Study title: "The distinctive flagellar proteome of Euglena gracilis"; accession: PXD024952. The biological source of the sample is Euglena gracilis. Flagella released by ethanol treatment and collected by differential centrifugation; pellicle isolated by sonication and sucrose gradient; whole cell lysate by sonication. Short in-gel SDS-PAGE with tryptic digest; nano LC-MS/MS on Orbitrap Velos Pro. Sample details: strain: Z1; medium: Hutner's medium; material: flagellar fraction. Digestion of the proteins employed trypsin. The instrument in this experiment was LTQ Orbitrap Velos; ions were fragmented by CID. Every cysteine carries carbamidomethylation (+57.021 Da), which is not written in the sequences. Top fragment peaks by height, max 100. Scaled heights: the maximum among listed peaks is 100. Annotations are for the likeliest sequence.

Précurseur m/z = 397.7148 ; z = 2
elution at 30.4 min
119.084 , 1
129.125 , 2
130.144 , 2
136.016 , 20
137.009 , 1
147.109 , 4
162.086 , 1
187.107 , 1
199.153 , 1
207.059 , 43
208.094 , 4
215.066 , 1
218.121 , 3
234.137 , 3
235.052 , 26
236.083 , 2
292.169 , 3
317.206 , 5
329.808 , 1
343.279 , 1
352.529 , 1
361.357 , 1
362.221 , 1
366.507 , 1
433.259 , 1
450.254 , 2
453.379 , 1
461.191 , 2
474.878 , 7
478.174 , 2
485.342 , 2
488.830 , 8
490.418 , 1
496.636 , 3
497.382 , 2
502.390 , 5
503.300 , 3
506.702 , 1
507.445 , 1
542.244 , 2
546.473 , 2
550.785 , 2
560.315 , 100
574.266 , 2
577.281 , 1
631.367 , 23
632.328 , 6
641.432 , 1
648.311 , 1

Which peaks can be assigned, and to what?
y5+ at 560.32; y6+ at 631.37; y3+ at 317.21; y1+ at 147.11; y4+ at 503.30; b6+ at 648.31; b5+ at 577.28

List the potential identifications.
- YAGWVAK 99%

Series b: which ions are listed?
b5 and b6.

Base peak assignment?
m/z 560.315 is due to y5+, that is, the last 5 residues (GWVAK), charge 1+.

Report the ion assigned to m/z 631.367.
At m/z 631.367: y6+, corresponding to the last 6 residues (AGWVAK), charge 1+.

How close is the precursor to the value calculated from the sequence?
Taking 397.7134 as the calculated m/z, the error equals +3.5 ppm.